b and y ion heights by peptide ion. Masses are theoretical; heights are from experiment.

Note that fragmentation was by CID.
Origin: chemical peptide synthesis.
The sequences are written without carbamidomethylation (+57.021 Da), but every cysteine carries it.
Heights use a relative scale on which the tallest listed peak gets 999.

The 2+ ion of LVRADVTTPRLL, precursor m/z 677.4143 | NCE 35
213.160(10) [b2]  245.186(20) [y2]  369.261(60) [b3]  401.287(20) [y3]  440.298(20) [b4]  457.769(20) [y8++]  498.340(120) [y4]  555.325(999) [b5]
571.338(50) [y10++]  599.388(110) [y5]  611.867(120) [b11++]  620.872(390) [y11++]  654.393(70) [b6]  700.435(120) [y6]  755.441(100) [b7]  799.504(559) [y7]
856.489(180) [b8]  914.531(90) [y8]  985.568(180) [y9]  1109.643(40) [b10]

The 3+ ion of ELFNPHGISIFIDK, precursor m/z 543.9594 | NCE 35
262.140(110) [y2]  361.708(10) [y6++]  446.761(10) [y8++]  515.290(110) [y9++]  522.292(30) [y4]  554.793(160) [b10++]  563.816(999) [y10++]  620.838(519) [y11++]
694.372(90) [y12++]  722.408(40) [y6]

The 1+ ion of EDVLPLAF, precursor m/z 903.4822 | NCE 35
344.145(10) [b3]  447.260(939) [y4]  457.229(40) [b4]  554.282(50) [b5]  560.344(70) [y5]  659.413(10) [y6]  667.366(210) [b6]  738.403(999) [b7]

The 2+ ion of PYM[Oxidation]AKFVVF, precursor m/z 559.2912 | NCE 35
166.086(130) [y1]  261.123(150) [b2]  265.155(300) [y2]  377.683(20) [b6++]  408.159(220) [b3]  427.217(240) [b7++]  429.233(20) [y7++]  476.752(999) [b8++]
479.196(160) [b4]  511.292(170) [y4]  607.291(130) [b5]  639.386(90) [y5]  710.424(190) [y6]  754.359(70) [b6]  853.428(699) [b7]  857.459(390) [y7]
952.496(360) [b8]  1020.522(60) [y8]

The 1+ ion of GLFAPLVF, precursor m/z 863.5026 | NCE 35
389.218(20) [b4]  475.292(270) [y4]  486.271(10) [b5]  546.329(50) [y5]  599.355(110) [b6]  693.397(40) [y6]  698.424(999) [b7]

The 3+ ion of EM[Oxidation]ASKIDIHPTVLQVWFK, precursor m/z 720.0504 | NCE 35
277.085(40) [b2]  282.128(10) [b5++]  294.181(50) [y2]  348.122(30) [b3]  396.184(20) [b7++]  435.154(20) [b4]  460.274(30) [y7++]  480.261(100) [y3]
510.797(30) [y8++]  521.255(130) [b9++]  559.324(619) [y9++]  563.249(30) [b5]  569.782(40) [b10++]  579.329(70) [y4]  620.306(70) [b11++]  627.853(140) [y10++]
669.840(90) [b12++]  676.333(220) [b6]  684.395(979) [y11++]  707.388(130) [y5]  726.382(40) [b13++]  741.909(70) [y12++]  790.411(30) [b14++]  791.360(719) [b7]
798.451(100) [y13++]  820.472(130) [y6]  839.945(50) [b15++]  862.498(110) [y14++]  904.444(60) [b8]  906.014(60) [y15++]  919.540(130) [y7]  932.985(90) [b16++]
941.533(310) [y16++]  1006.519(100) [b17++]  1015.051(60) [y17++]  1020.588(80) [y8]  1041.503(160) [b9]  1117.641(999) [y9]  1254.699(20) [y10]

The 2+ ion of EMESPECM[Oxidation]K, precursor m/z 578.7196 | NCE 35
261.090(30) [b2]  294.148(30) [y2]  340.641(80) [y5++]  384.157(120) [y6++]  390.133(50) [b3]  448.678(80) [y7++]  454.179(110) [y3]  477.165(50) [b4]
514.198(20) [y8++]  680.274(999) [y5]  703.260(20) [b6]  767.306(430) [y6]  896.349(120) [y7]

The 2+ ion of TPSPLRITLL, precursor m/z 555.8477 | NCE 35
199.108(320) [b2]  245.186(290) [y2]  286.140(130) [b3]  326.692(20) [b6++]  346.234(50) [y3]  383.193(120) [b4]  413.281(210) [y7++]  433.758(320) [b8++]
456.797(649) [y8++]  459.318(110) [y4]  490.300(999) [b9++]  496.277(80) [b5]  505.324(699) [y9++]  615.419(100) [y5]  652.378(120) [b6]  728.503(80) [y6]
765.462(200) [b7]  825.556(739) [y7]  866.509(330) [b8]  912.588(509) [y8]  979.594(190) [b9]  1009.640(20) [y9]

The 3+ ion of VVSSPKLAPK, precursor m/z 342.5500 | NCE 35
199.144(120) [b2]  327.221(20) [y6++]  414.253(999) [y8++]  463.787(220) [y9++]

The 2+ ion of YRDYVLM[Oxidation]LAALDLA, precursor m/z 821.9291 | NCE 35
318.166(20) [y3]  431.250(30) [y4]  502.287(40) [y5]  571.289(40) [b9++]  573.324(30) [y6]  598.262(30) [b4]  606.808(180) [b10++]  663.350(210) [b11++]
686.408(50) [y7]  697.330(120) [b5]  720.863(999) [b12++]  740.397(10) [y13++]  777.405(699) [b13++]  810.414(30) [b6]  946.528(50) [y9]  957.450(70) [b7]
1045.596(10) [y10]  1070.534(80) [b8]  1141.571(200) [b9]  1212.608(150) [b10]  1325.692(140) [b11]  1440.719(60) [b12]

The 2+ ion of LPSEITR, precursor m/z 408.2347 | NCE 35
211.144(100) [b2]  276.167(20) [y2]  303.166(20) [y5++]  351.693(999) [y6++]  389.251(60) [y3]  427.219(20) [b4]  518.293(40) [y4]  605.325(270) [y5]
702.378(120) [y6]

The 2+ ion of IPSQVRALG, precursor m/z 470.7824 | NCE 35
211.144(50) [b2]  365.714(20) [y7++]  376.724(70) [b7++]  414.240(999) [y8++]  416.262(40) [y4]  426.235(20) [b4]  433.266(150) [b8++]  515.330(70) [y5]
525.303(10) [b5]  643.389(40) [y6]  730.421(190) [y7]  752.441(20) [b7]  827.473(90) [y8]